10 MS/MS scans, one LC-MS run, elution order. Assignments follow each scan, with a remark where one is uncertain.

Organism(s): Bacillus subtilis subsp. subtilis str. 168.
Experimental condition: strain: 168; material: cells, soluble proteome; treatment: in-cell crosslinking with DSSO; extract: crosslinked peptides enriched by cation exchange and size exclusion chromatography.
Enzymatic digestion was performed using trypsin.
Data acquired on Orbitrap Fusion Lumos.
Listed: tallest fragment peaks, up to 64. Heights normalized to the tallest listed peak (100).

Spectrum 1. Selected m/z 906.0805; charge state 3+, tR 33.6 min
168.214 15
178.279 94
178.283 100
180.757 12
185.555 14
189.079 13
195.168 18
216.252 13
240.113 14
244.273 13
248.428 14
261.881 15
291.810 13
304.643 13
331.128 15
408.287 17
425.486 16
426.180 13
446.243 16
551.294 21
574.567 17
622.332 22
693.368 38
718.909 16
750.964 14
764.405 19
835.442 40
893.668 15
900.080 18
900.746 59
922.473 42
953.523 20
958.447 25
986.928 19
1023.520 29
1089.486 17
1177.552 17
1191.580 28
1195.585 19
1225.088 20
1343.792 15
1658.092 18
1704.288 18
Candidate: AKEEGNDTIMC[+71.0371]ASTGNTSAAAAAYAAR
How sure: probable
Species: Bacillus subtilis
Peaks accounted for:
551.29  y5
622.33  y6
693.37  y7
764.41  y8
835.44  y9
922.47  y10
1023.52  y11
958.45  b9
1089.49  b10
1177.55  y13-NH3
900.08  parent-H2O^3+

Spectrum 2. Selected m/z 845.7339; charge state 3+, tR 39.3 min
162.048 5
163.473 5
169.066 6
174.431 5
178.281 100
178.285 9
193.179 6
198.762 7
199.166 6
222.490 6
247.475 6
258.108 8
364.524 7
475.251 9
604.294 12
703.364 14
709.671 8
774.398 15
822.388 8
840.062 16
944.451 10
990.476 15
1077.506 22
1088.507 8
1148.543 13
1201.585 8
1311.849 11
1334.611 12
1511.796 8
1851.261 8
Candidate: KNEMLAEQSGLGEASSEAVEQAEK
How sure: probable
Species: Bacillus subtilis | Stretches of unproven order: K1-Q8, S9-G10, G12-E13, S16-E17, Q21-K24
Peaks accounted for:
475.25  y4
604.29  y5
703.36  y6
774.40  y7
990.48  y9
1077.51  y10
1148.54  y11
1334.61  y13
944.45  b8
1088.51  b10
1201.59  b11
840.06  parent-NH3^3+
258.11  int. EQ

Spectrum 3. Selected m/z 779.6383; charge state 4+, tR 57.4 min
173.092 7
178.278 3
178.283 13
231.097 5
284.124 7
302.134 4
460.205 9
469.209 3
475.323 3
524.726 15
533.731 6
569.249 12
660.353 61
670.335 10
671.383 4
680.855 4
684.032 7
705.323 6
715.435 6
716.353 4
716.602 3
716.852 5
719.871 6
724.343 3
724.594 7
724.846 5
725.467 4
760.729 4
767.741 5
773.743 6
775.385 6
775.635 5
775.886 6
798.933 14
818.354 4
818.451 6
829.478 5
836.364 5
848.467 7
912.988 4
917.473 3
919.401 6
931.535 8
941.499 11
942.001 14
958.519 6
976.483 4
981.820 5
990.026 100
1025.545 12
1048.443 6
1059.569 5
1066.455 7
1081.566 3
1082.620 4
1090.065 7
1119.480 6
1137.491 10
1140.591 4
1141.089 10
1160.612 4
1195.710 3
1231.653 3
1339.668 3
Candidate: TASASC[+71.0371]LMTEAPGEVSDAQLDELHLSIKK
How sure: probable
Species: Bacillus subtilis
Peaks accounted for:
475.32  y4
725.47  y6
1082.62  y9
1195.71  y10
798.93  y14^2+
848.47  y15^2+
912.99  y16^2+
941.50  y17^2+
990.03  y18^2+
660.35  y18^3+
1025.55  y19^2+
684.03  y19^3+
1090.07  y20^2+
1140.59  y21^2+
760.73  y21^3+
981.82  y27^3+
173.09  b2
705.32  b7
836.36  b8
1066.46  b10
1137.49  b11
818.35  b8-H2O
919.40  b9-H2O
1048.44  b10-H2O
1119.48  b11-H2O
775.39  parent-NH3^4+
231.10  int. TE
284.12  int. PGE
302.13  int. TEA
775.64  parent-NH3^4+ isotope
775.89  parent-NH3^4+ 2nd isotope
942.00  y17^2+ isotope

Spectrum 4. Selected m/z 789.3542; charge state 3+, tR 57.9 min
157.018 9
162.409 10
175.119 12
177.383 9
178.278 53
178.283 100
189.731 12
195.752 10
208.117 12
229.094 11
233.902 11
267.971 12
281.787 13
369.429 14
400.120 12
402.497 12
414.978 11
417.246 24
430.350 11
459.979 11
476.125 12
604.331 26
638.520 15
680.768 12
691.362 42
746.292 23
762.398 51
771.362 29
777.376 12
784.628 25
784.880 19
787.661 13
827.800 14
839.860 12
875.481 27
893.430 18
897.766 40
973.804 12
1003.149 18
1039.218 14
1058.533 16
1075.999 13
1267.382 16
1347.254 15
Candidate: SEM(ox)TAEHNEVDTMIASLEQSK
How sure: favoured
Other contenders: SEMTAEHNEVDTM(ox)IASLEQSK, outside chance
Species: Bacillus subtilis
Peaks accounted for (first sequence):
604.33  y5
691.36  y6
762.40  y7
875.48  y8
680.77  b12^2+
746.29  b13^2+

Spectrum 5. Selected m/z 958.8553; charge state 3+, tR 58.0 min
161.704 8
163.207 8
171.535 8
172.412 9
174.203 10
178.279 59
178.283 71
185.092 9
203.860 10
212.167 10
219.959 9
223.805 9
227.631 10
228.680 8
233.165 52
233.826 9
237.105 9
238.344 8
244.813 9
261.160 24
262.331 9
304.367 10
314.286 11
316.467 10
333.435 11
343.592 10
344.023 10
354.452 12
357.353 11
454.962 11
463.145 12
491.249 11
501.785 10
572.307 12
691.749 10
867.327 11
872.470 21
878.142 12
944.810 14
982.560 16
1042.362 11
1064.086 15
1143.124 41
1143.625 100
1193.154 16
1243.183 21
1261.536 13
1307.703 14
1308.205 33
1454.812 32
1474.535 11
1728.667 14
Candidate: FIETVGTYNPVAKPAEVKIDEELALK
How sure: probable
Species: Bacillus subtilis | Stretches of unproven order: F1-I2, G6-T7, N9-K13, P14-K26
Peaks accounted for:
1454.81  y13
982.56  y18^2+
1064.09  y19^2+
1143.12  y21^2+
1243.18  y23^2+
1307.70  y24^2+
261.16  b2
491.25  b4
572.31  b5-H2O
233.17  a2
1143.63  y21^2+ isotope
1308.21  y24^2+ isotope

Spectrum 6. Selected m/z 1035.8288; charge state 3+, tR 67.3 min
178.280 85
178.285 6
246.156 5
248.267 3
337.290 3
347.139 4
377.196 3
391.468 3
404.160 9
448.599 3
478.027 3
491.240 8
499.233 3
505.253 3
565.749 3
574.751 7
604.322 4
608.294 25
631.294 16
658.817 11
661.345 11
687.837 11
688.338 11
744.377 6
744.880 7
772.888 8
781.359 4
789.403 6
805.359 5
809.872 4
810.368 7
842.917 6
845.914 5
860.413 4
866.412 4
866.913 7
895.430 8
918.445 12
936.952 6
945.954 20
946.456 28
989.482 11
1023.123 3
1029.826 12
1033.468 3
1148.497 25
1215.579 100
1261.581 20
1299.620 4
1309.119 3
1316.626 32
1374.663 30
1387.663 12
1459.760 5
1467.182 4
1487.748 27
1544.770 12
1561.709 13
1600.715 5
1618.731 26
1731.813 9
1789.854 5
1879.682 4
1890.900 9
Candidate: RAGGYEGNIDDLIIGC[+71.0371]ATPEAEQGLNMAR
How sure: probable
Species: Bacillus subtilis
Peaks accounted for:
246.16  y2
377.20  y3
491.24  y4
604.32  y5
661.35  y6
789.40  y7
989.48  y9
1215.58  y11
608.29  y11^2+
1316.63  y12
658.82  y12^2+
1387.66  y13
1561.71  y14
781.36  y14^2+
1618.73  y15
809.87  y15^2+
1731.81  y16
866.41  y16^2+
505.25  b5
805.36  b8
918.45  b9
1033.47  b10
1148.50  b11
574.75  b11^2+
1261.58  b12
631.29  b12^2+
1374.66  b13
687.84  b13^2+
1487.75  b14
744.38  b14^2+
1544.77  b15
772.89  b15^2+
1789.85  b17
895.43  b17^2+
1890.90  b18
945.95  b18^2+
1600.72  y15-H2O
565.75  b11-H2O^2+
936.95  b18-H2O^2+
1459.76  a14
1029.83  parent-H2O^3+
347.14  int. C[+71.0371]AT
404.16  int. GC[+71.0371]AT
688.34  b13^2+ isotope
744.88  b14^2+ isotope
810.37  y15^2+ isotope
866.91  y16^2+ isotope
946.46  b18^2+ isotope

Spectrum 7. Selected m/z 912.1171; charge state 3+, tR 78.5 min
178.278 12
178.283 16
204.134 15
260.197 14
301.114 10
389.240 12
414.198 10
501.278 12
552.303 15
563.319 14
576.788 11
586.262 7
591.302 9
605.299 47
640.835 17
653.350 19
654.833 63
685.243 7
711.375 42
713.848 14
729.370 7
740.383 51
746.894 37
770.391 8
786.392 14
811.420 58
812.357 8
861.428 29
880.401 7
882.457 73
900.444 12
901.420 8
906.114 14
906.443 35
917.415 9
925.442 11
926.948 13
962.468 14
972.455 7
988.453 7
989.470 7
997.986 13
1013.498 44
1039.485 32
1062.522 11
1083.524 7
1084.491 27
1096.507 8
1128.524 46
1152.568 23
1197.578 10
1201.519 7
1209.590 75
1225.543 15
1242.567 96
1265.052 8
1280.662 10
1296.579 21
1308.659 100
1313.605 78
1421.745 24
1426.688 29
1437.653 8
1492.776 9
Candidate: FVSDHPELNIGVIANDMAASTYELK
How sure: secure
Species: Bacillus subtilis | Stretches of unproven order: F1-H5, P6-E7, L24-K25
Peaks accounted for:
260.20  y2
389.24  y3
552.30  y4
653.35  y5
740.38  y6
811.42  y7
882.46  y8
1013.50  y9
1128.52  y10
1242.57  y11
1313.61  y12
1426.69  y13
713.85  y13^2+
586.26  b5
812.36  b7
925.44  b8
1039.49  b9
1152.57  b10
576.79  b10^2+
1209.59  b11
605.30  b11^2+
1308.66  b12
654.83  b12^2+
1421.75  b13
711.38  b13^2+
1492.78  b14
746.89  b14^2+
861.43  b16^2+
926.95  b17^2+
962.47  b18^2+
997.99  b19^2+
1225.54  y11-NH3
1296.58  y12-NH3
989.47  b19-NH3^2+
1280.66  a12
906.11  parent-H2O^3+
906.44  parent-NH3^3+
301.11  int. AND
414.20  int. IAND

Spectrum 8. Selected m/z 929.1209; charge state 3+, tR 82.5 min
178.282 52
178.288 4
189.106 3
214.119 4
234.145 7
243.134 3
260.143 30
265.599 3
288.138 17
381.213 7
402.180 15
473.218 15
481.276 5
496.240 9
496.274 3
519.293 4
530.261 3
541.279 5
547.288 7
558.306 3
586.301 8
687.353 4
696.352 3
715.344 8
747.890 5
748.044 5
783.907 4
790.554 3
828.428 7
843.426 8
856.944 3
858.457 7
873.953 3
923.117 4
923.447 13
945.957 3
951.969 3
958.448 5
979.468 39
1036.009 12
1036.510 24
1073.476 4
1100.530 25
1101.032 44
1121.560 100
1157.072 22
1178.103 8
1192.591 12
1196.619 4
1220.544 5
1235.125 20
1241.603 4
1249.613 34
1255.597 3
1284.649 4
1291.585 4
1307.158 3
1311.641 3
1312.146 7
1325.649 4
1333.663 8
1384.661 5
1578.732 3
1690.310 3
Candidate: C[+71.0371]LNALEIPNRGELAFDDFSIDFSK
How sure: probable
Species: Bacillus subtilis
Peaks accounted for:
234.15  y2
381.21  y3
496.24  y4
696.35  y6
843.43  y7
958.45  y8
1073.48  y9
1220.54  y10
1291.59  y11
979.47  y17^2+
1036.01  y18^2+
1100.53  y19^2+
1157.07  y20^2+
1192.59  y21^2+
1249.61  y22^2+
288.14  b2
402.18  b3
473.22  b4
586.30  b5
715.34  b6
828.43  b7
747.89  b13^2+
856.94  b15^2+
260.14  a2
558.31  a5
687.35  a6
923.12  parent-H2O^3+
923.45  parent-NH3^3+
243.13  int. LE
1036.51  y18^2+ isotope
1101.03  y19^2+ isotope

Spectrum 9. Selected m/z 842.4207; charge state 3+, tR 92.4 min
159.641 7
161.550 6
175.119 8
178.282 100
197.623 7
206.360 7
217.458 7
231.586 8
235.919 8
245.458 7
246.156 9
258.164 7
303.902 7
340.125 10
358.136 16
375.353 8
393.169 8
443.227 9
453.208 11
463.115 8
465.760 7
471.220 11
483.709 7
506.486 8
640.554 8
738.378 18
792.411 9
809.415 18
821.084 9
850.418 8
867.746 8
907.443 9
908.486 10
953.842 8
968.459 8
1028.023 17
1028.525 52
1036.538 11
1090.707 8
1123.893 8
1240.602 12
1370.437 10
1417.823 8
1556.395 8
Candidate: ENNIPFLGIC[+71.0371]LGM[+15.9949]QVASIEYAR
How sure: probable
Species: Bacillus subtilis
Peaks accounted for:
175.12  y1
246.16  y2
738.38  y6
809.42  y7
908.49  y8
1036.54  y9
1240.60  y11
1028.02  y18^2+
358.14  b3
471.22  b4
340.13  b3-H2O
453.21  b4-H2O
443.23  a4
821.08  parent-CH4SO^3+

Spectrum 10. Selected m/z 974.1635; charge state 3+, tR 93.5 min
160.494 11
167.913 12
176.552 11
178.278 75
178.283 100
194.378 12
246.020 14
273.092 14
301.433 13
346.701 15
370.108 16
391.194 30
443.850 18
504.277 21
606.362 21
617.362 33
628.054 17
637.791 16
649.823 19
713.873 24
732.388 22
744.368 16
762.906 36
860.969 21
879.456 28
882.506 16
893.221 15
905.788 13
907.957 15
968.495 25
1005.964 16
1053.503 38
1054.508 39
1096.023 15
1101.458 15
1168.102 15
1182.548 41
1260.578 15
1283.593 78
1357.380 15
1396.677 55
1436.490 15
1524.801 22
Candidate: LIHELYLGSGDLNVLTEC[+71.0371]FDLLESR
How sure: probable
Species: Bacillus subtilis
Peaks accounted for:
391.19  y3
504.28  y4
617.36  y5
732.39  y6
879.46  y7
1053.50  y8
1182.55  y9
1283.59  y10
1396.68  y11
606.36  b5
882.51  b7
1524.80  b14
762.91  b14^2+
860.97  b16-H2O^2+
968.50  parent-NH3^3+
1054.51  y8 isotope